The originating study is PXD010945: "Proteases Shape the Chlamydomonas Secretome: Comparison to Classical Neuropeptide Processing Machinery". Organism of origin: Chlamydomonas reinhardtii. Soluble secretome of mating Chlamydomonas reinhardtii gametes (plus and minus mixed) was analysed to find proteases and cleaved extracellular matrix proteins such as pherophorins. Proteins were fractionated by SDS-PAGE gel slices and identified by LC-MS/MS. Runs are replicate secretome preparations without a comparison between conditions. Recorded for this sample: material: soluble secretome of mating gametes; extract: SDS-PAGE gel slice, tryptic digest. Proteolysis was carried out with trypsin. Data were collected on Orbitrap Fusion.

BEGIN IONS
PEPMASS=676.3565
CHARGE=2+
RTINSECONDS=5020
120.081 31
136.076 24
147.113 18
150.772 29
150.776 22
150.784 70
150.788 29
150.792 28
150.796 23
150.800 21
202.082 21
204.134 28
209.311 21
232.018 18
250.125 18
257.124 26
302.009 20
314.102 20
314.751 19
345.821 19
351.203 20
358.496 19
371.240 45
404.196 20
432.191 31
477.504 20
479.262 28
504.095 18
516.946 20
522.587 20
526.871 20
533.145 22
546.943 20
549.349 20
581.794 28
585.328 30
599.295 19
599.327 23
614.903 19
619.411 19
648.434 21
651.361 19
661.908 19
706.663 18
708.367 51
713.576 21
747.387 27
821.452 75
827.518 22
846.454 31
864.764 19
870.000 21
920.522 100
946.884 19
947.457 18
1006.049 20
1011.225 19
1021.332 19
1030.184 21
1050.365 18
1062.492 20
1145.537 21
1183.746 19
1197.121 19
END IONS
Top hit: GGSMVVLTQAGFGK
Reliability: 0.99
Competing matches: none
Molecular formula: C59H98N16O18S
Calculated monoisotopic mass: 1350.6966 Da
Precursor error: +1.4 ppm
Cleavages seen: 8 of 13
Protein match: Uncharacterized protein (CHLRE_07g321400v5, A0A2K3DJ22)
Taxon: Chlamydomonas reinhardtii
Precursor neutral mass: 1350.698 Da
Order not shown by the fragments: G1-S3, M4-V5, T8-Q9, A10-G11
Labelled peaks:
ion	m/z
y9	920.522
y8	821.452
y7	708.367
b5	432.191
imm F	120.081
y5	479.262
y2	204.134
internal-QAG	257.124
b3	202.082
a5	404.196
y3	351.203
y1	147.113